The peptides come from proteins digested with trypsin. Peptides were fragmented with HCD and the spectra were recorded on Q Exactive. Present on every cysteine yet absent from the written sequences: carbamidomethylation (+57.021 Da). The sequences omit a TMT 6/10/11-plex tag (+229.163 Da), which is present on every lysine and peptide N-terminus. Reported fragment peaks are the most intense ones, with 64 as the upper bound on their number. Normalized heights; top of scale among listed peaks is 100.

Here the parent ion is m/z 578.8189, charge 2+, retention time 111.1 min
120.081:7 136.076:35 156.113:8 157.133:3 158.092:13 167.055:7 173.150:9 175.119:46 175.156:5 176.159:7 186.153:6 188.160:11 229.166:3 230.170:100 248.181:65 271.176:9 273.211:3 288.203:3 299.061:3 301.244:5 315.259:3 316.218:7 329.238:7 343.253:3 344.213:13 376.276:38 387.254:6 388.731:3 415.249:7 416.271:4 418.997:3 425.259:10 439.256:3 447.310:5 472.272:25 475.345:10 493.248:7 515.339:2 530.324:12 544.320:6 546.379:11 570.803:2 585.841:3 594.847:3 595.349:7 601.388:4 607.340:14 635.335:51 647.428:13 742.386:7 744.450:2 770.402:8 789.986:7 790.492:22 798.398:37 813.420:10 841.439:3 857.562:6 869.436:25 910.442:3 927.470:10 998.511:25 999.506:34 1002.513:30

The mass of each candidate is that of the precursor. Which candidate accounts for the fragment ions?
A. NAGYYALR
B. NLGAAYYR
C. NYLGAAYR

Choice A, NAGYYALR.

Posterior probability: 0.99
Peak assignments: 230.170 (whole tag); 635.335 (b(4)); 175.119 (y(1)); 798.398 (b(5)); 136.076 (imm(Y)); 869.436 (b(6)); 472.272 (b(3)); 607.340 (a(4)); 344.213 (b(1)); 158.092 (y(1)-NH3); 813.420 (y(7)); 271.176 (y(2)-NH3); 770.402 (a(5)); 742.386 (y(6)); 316.218 (a(1)); 415.249 (b(2)); 387.254 (a(2)); 288.203 (y(2)); 841.439 (a(6))